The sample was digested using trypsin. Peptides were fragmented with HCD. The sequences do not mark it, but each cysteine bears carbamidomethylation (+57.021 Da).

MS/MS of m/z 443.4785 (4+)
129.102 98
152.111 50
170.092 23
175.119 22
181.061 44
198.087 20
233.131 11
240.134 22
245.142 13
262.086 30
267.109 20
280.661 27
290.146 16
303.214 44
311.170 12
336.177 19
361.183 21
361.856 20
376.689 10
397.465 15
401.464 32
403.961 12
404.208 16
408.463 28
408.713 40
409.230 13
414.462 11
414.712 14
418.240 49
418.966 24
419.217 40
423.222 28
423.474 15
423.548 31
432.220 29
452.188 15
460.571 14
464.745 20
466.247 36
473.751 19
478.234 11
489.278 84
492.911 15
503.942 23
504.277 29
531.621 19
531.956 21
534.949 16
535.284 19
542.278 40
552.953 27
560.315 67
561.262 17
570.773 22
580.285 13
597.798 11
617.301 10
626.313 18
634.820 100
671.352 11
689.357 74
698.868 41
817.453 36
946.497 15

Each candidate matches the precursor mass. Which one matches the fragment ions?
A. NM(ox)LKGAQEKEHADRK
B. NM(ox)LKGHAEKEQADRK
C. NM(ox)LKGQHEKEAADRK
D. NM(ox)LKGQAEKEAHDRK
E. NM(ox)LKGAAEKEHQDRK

Answer C: NM(ox)LKGQHEKEAADRK. Matching the b and y ions to the spectrum gives 12 for A, 12 for B, 21 for C, 12 for D and 10 for E.

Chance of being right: 99%
Labelled peaks: y2 at 303.214; y2 2+ at 152.111; y3 at 418.240; y4 at 489.278; y4 2+ at 245.142; y5 at 560.315; y5 2+ at 280.661; y6 at 689.357; y7 at 817.453; y7 2+ at 409.230; y8 at 946.497; y8 2+ at 473.751; y9 2+ at 542.278; y9 3+ at 361.856; y11 2+ at 634.820; y11 3+ at 423.548; y12 2+ at 698.868; y12 3+ at 466.247; y13 3+ at 503.942; y14 3+ at 552.953; b2 at 262.086; y1-H2O at 129.102; y6-H2O at 671.352; y6-H2O 2+ at 336.177; y8-H2O 2+ at 464.745; y10-NH3 2+ at 597.798; y11-NH3 2+ at 626.313; b2-CH4SO at 198.087; b3-CH4SO at 311.170; internal HE at 267.109; internal GQHE at 452.188; y13 3+ 13C at 504.277